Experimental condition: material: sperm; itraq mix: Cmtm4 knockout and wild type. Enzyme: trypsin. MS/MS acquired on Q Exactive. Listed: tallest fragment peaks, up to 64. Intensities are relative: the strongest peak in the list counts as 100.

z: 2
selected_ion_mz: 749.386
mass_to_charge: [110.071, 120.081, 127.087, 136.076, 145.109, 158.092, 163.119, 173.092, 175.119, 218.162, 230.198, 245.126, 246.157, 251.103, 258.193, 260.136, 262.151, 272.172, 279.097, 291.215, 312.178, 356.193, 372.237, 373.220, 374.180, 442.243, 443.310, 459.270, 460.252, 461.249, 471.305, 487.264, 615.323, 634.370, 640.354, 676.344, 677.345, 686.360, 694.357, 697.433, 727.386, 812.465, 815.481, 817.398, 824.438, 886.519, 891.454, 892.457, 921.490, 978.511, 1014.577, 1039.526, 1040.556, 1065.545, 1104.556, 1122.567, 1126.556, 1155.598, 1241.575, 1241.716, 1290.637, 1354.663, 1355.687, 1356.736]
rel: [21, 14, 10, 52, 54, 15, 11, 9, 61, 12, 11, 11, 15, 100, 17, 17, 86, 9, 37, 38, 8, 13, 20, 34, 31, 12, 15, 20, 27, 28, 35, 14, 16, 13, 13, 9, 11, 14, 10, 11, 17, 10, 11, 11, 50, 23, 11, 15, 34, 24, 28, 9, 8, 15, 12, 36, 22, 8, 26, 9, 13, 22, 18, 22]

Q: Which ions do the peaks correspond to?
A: 120.081 (imm. F), 145.109 (tag ion), 158.092 (y1-NH3), 175.119 (y1), 230.198 (a1), 245.126 (y2-NH3), 258.193 (b1), 262.151 (y2), 373.220 (b2), 442.243 (b3-H2O), 460.252 (b3), 676.344 (b5-H2O), 694.357 (b5), 891.454 (y8)

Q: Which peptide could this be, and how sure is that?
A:
#1 [iTRAQ4plex]-IDSFSVQSLDSR (prob. 99%)